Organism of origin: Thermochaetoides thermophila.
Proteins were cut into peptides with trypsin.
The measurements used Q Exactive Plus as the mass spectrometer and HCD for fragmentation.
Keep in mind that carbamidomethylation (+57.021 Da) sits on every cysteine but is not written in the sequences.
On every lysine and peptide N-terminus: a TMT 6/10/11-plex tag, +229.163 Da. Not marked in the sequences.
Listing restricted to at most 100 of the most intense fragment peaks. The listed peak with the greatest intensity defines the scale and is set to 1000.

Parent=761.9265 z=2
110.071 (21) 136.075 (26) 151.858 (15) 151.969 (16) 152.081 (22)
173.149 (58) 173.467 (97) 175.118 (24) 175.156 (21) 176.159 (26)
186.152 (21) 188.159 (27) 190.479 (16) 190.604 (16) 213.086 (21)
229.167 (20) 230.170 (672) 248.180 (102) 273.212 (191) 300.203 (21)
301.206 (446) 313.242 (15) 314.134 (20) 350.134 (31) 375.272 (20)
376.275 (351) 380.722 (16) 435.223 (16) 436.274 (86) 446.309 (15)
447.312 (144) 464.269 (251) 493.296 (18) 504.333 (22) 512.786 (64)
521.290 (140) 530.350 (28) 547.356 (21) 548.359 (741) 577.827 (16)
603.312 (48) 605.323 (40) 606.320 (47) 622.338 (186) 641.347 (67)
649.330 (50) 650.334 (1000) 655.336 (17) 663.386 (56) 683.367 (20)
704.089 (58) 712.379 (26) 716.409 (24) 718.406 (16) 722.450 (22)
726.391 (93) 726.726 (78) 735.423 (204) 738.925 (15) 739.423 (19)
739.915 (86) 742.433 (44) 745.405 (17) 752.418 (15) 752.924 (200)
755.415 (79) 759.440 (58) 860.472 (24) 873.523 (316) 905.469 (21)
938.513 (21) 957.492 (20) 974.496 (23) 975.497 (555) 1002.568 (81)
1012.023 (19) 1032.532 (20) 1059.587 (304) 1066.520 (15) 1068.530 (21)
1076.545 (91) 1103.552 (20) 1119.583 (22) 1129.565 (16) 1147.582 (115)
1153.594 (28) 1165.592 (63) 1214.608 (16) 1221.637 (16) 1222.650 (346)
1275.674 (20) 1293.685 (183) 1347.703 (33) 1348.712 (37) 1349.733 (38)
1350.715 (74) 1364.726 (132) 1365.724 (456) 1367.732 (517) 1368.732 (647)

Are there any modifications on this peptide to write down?
No, nothing to report.

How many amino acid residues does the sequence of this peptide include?
Its length is 10 residues.

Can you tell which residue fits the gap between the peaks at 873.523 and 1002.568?
A residue mass of 129.043, that of glutamate (E), matches the observed gap of 129.045.

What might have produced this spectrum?
AYGELPDTAK (prob. 0.99)

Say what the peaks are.
- 136.075: immonium Y
- 213.086: PD internal
- 230.170: tag ion
- 273.212: a1
- 301.206: b1
- 314.134: PDT internal
- 350.134: YGE internal
- 376.275: y1
- 380.722: y5++
- 436.274: a2
- 447.312: y2
- 464.269: b2
- 493.296: a3
- 521.290: b3
- 530.350: y3-H2O
- 548.359: y3
- 603.312: y9-NH3++
- 622.338: a4
- 650.334: b4
- 663.386: y4
- 742.433: y5-H2O
- 745.405: b5-H2O
- 752.924: precursor-H2O++
- 860.472: b6
- 873.523: y6
- 957.492: b7-H2O
- 975.497: b7
- 1002.568: y7
- 1059.587: y8
- 1076.545: b8
- 1119.583: a9
- 1129.565: b9-H2O
- 1147.582: b9
- 1222.650: y9

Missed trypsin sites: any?
There are none.

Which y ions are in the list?
y1, y2, y3, y4, y5, y6, y7, y8 and y9.